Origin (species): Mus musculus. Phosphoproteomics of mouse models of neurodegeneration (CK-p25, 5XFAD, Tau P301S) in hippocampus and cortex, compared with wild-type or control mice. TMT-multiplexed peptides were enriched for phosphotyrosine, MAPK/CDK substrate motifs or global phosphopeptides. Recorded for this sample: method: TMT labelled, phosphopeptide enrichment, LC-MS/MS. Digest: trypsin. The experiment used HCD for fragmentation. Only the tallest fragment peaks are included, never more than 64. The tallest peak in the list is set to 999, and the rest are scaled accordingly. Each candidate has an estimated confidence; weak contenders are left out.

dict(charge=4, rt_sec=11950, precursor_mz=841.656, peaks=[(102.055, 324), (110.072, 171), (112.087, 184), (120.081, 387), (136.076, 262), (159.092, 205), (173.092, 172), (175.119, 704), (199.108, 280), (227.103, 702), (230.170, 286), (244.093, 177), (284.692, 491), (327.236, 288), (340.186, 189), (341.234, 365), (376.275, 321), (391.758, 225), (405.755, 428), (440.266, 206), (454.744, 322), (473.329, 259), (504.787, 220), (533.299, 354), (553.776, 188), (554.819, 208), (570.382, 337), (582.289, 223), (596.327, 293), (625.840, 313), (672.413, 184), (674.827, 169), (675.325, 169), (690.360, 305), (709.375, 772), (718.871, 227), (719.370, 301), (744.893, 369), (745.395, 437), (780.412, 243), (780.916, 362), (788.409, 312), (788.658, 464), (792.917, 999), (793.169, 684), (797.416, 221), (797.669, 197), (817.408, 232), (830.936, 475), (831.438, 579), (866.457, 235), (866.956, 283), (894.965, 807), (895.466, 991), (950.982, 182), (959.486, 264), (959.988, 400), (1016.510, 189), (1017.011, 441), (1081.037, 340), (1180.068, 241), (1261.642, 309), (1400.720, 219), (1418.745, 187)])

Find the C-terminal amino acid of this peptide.
The residue is arginine (R).

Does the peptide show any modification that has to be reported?
Yes, the peptide carries a TMT 6/10/11-plex tag on the N-terminus, phosphorylation on S3 and phosphorylation on S6.

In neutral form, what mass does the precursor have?
3362.595 Da, from (m/z − 1.00728) × 4.

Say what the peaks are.
y(17)++ isotope 895.466, y(17)++ 894.965, y(12)++ 709.375, y(1) 175.119, y(15)++ isotope 831.438, b(3)-H3PO4++ 284.692, y(15)++ 830.936, y(19)++ isotope 1017.011, y(13)++ isotope 745.395, b(5)-H3PO4++ 405.755, y(18)++ isotope 959.988, Imm-F 120.081, y(13)++ 744.893, b(4)-H3PO4++ 341.234, y(14)++ isotope 780.916, Imm-E 102.055, b(5)++ 454.744, y(10)++ 596.327, cleaved tag 230.170, y(16)++ isotope 866.956, y(18)++ 959.486, y(14)++ 780.412, y(16)++ 866.457, b(8)-H3PO4++ 582.289, y(12)-NH3 1400.720, y(19)++ 1016.510, int PEL 340.186, b(7)-H3PO4++ 553.776, Imm-R-NH3 112.087, y(18)-NH3++ 950.982, b(10)-H3PO4++ isotope 675.325, b(10)-H3PO4++ 674.827

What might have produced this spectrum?
1. [+229.1629]-RLS[+79.9663]LES[+79.9663]EGANEGATAAPELSALEEAFRR	0.99

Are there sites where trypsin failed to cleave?
2, C-terminal to R1 and R27.